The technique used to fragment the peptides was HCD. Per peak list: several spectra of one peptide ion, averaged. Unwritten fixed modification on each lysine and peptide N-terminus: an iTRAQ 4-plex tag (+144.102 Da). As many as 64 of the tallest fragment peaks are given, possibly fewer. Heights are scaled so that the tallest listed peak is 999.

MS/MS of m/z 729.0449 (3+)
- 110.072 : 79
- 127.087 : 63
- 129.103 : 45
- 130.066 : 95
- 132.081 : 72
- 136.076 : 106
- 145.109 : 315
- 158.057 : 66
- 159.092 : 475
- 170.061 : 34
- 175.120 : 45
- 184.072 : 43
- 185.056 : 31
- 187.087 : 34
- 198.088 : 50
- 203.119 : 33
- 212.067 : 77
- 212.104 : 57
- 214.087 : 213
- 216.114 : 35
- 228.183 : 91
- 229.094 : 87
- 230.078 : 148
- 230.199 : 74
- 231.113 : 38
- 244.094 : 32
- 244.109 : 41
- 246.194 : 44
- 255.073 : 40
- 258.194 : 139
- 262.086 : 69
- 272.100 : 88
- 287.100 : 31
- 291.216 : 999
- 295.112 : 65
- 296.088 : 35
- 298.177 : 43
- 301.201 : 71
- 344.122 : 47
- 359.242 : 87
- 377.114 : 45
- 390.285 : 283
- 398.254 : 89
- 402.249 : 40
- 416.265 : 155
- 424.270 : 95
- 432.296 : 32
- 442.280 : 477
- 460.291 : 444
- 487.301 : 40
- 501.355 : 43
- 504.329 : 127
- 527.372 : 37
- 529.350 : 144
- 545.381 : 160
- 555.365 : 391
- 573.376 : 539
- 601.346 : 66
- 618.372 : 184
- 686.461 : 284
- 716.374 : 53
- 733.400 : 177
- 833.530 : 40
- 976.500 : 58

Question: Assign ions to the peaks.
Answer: 291.216 y1 +K; 390.285 y2 +V; 504.329 y3 +N; 618.372 y4 +N; 733.400 y5 +D; 976.500 y7 +GW; 258.194 b1 +I; 359.242 b2 +T; 460.291 b3 +T; 573.376 b4 +L; 686.461 b5 +I; 833.530 b6 +F; 487.301 y3-NH3; 601.346 y4-NH3; 716.374 y5-NH3; 442.280 b3-H2O; 555.365 b4-H2O; 230.199 a1; 432.296 a3; 545.381 a4; 216.114 internal GW-CO; 229.094 internal NN; 230.078 internal ND; 244.109 internal GW; 262.086 internal M(ox)N; 287.100 internal NDG; 295.112 internal FM(ox); 344.122 internal DNN; 377.114 internal M(ox)ND; 159.092 immonium W; 145.109 tag ion

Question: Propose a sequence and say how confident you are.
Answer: ITTLIFM(ox)NDGWDNNVK
ID confidence: 0.95